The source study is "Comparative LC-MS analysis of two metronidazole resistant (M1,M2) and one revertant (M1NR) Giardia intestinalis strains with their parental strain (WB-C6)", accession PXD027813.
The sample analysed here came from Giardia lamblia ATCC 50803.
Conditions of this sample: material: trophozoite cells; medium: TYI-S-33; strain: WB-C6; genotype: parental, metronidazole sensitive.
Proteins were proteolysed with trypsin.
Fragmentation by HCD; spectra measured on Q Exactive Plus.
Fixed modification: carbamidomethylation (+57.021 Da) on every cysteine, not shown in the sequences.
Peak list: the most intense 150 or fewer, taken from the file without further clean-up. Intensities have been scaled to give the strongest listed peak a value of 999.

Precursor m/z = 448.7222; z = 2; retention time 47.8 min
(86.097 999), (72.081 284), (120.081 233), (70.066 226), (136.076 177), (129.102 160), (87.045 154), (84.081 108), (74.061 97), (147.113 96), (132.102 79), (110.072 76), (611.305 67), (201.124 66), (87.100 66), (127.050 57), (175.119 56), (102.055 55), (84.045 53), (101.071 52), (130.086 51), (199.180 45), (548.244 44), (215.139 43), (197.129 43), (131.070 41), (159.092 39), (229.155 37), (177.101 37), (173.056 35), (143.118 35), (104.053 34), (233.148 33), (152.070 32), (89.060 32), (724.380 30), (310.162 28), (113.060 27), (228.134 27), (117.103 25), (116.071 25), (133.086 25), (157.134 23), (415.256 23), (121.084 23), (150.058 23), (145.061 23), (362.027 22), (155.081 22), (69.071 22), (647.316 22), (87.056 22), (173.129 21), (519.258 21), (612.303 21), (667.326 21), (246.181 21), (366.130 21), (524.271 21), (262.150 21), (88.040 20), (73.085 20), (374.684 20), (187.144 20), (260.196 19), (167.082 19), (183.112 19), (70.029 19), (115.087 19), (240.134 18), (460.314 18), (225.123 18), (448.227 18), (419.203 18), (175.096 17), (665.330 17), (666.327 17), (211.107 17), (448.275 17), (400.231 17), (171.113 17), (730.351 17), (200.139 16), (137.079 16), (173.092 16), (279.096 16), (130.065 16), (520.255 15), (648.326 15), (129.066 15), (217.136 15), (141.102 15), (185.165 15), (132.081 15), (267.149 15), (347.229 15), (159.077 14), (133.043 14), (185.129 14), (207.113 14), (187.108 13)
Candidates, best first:
#1 GDLSDYVK: 98%
PTMs: none
Calculated monoisotopic mass: 895.4287 Da
Explained intensity: 45%
Bond coverage: 5 of 7
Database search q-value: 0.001
Protein match: non-specific serine/threonine protein kinase (GL50803_0095593, A8B353)
Location: 94-101
Taxon: Giardia intestinalis
Fragment annotation:
72.081,immonium V
73.085,immonium V M+1
84.081,immonium K-NH3
86.097,immonium L/I
87.100,immonium L/I M+1
88.040,immonium D
129.102,y(1)-H2O
130.086,y(1)-NH3
136.076,immonium Y
137.079,immonium Y M+1
145.061,a(2)
147.113,y(1)
173.056,b(2)
229.155,y(2)-NH3
246.181,y(2)
366.130,internal-SDY
524.271,y(4)
611.305,y(5)
612.303,y(5) M+1
724.380,y(6)